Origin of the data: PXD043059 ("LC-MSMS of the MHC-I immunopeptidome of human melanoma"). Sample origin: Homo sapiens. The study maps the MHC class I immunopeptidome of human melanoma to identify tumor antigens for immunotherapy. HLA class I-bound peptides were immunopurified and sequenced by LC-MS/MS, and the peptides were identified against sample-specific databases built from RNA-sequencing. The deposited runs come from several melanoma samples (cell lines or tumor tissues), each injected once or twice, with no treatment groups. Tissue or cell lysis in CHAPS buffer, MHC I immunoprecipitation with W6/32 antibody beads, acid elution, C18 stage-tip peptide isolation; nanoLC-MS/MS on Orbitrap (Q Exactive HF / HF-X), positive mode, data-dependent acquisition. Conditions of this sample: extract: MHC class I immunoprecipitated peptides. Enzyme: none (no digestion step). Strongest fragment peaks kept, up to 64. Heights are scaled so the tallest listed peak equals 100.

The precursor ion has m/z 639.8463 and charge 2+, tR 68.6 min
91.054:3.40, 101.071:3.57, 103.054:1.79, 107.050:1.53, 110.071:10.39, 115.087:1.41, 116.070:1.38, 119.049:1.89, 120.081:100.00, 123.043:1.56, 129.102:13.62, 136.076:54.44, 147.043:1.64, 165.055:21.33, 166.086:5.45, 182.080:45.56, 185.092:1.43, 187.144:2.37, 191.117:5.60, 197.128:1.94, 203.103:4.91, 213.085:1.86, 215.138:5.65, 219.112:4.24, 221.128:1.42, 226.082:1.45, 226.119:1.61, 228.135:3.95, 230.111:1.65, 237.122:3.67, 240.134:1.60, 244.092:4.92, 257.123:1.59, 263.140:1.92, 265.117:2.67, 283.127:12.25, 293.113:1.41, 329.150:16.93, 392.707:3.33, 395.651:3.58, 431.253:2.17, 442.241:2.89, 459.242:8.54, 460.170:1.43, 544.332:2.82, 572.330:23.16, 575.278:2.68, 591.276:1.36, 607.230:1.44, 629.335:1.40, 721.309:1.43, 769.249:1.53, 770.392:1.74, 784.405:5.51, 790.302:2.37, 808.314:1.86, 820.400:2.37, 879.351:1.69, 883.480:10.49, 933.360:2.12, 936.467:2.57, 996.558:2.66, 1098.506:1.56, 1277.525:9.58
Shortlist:
1. ALHHIPDVITY [0.99]
Chemical formula: C60H91N15O16 | Precursor mass error: +1.0 ppm | Explained intensity: 41% | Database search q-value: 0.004 | Source protein: Squalene synthase (FDFT1, P37268) | Measured neutral mass: 1277.678 Da
Matched peaks:
182.080  y1
283.127  y2
459.242  b4
572.330  b5
784.405  b7
392.707  b7++
883.480  b8
442.241  b8++
996.558  b9
265.117  y2-H2O
431.253  a4
544.332  a5
110.071  H immonium
136.076  Y immonium